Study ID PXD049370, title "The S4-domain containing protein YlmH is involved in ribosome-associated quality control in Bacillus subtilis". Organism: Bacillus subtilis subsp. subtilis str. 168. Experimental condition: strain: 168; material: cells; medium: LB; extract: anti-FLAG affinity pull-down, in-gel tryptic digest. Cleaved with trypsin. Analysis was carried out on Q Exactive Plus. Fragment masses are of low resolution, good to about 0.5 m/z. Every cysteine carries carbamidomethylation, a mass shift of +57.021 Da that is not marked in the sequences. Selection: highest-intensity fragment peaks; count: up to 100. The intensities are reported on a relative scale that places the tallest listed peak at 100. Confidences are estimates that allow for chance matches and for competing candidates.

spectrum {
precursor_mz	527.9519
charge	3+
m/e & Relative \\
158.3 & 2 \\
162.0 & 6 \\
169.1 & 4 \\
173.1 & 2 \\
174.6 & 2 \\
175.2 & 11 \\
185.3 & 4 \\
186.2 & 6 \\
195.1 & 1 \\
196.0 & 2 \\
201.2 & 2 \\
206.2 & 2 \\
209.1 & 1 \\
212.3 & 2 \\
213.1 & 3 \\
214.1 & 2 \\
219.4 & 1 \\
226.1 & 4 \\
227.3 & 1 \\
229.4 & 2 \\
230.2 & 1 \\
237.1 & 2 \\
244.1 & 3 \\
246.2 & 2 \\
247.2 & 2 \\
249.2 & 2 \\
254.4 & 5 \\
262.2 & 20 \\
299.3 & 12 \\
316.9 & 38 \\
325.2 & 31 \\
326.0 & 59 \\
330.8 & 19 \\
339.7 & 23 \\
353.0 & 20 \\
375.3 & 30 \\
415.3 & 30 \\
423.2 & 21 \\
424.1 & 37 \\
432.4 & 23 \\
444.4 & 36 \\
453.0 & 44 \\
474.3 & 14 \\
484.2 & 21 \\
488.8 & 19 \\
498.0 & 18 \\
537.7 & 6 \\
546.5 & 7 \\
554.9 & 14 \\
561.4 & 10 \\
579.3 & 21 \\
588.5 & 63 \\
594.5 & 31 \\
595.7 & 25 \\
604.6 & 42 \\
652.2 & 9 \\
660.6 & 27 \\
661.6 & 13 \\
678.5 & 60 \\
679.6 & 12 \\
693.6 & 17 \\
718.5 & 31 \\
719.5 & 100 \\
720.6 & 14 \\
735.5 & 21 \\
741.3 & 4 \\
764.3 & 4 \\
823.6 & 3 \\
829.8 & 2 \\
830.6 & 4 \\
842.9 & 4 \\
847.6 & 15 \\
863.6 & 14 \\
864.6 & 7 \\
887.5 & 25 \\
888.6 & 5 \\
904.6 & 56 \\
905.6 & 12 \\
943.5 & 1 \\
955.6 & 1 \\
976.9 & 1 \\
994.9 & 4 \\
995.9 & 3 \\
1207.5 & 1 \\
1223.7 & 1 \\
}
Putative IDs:
1) LVHQTVGQMNVIDK | 99%
Modifications: none | Mass error: -0.4 ppm | Backbone bonds with an ion: 9 of 13 | Precursor neutral mass: 1580.834 Da
Ion assignments: 185.3 -> a2, 262.2 -> y2, 339.7 -> b6^2, 375.3 -> y3, 432.4 -> b8^2, 453.0 -> y8^2, 474.3 -> y4, 488.8 -> b9-H2O^2, 498.0 -> b9^2, 554.9 -> b10^2, 561.4 -> b5-H2O, 579.3 -> b5, 588.5 -> y5, 604.6 -> b11^2, 652.2 -> b12-H2O^2, 678.5 -> b6, 679.6 -> b6 13C, 718.5 -> b13^2, 719.5 -> y6, 720.6 -> y6 13C, 735.5 -> b7, 847.6 -> y7, 863.6 -> b8, 864.6 -> b8 13C, 887.5 -> y8-NH3, 888.6 -> y8-NH3 13C, 904.6 -> y8, 905.6 -> y8 13C